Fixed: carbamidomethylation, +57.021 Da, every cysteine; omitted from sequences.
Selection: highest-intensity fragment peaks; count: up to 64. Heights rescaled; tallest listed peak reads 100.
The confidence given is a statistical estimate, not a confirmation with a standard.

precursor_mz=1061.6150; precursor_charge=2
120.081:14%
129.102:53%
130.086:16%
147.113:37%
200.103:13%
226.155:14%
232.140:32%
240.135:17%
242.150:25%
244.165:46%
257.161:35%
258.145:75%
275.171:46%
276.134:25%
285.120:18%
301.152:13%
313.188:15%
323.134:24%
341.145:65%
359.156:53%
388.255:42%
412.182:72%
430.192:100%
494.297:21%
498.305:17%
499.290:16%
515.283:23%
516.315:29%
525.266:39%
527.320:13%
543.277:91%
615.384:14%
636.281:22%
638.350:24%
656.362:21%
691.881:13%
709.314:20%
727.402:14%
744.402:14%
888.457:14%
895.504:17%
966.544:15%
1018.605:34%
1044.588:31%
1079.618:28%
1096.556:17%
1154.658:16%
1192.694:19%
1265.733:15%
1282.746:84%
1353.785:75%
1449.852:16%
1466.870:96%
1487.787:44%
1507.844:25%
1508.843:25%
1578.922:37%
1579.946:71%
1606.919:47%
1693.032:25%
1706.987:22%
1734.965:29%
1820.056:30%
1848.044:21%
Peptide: ETQALILAPTRELAVQIQK, high
Modified residues: none | Theoretical neutral mass: 2121.2158 Da | Observed mass: 2121.215 Da
Interpreted peaks:
ion	m/z
y1-H2O+	129.10
y1-NH3+	130.09
y1+	147.11
internal QA	200.10
internal QI	242.15
y2-H2O+	257.16
y2-NH3+	258.15
y2+	275.17
internal TQA	301.15
internal QAL	313.19
b3-H2O+	341.15
b3+	359.16
y3+	388.26
b4-H2O+	412.18
b4+	430.19
y4-H2O+	498.31
y4-NH3+	499.29
a5+	515.28
y4+	516.32
b5-H2O+	525.27
b5+	543.28
y5+	615.38
b6-H2O+	638.35
b6+	656.36
y11-NH3+	1265.73
y11+	1282.75
y12+	1353.79
y13-NH3+	1449.85
y13+	1466.87
b14+	1507.84
b14+ M+1	1508.84
a15+	1578.92
y14+	1579.95
b15+	1606.92
y15+	1693.03
a16+	1706.99
b16+	1734.97
a17+	1820.06
b17+	1848.04

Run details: Sample source (organism): Homo sapiens. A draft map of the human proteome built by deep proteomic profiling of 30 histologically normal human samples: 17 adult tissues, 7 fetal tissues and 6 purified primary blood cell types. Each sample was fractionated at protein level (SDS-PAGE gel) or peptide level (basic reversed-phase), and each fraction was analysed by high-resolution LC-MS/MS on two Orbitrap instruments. Proteolytic enzyme: trypsin. Fragmentation mode: HCD.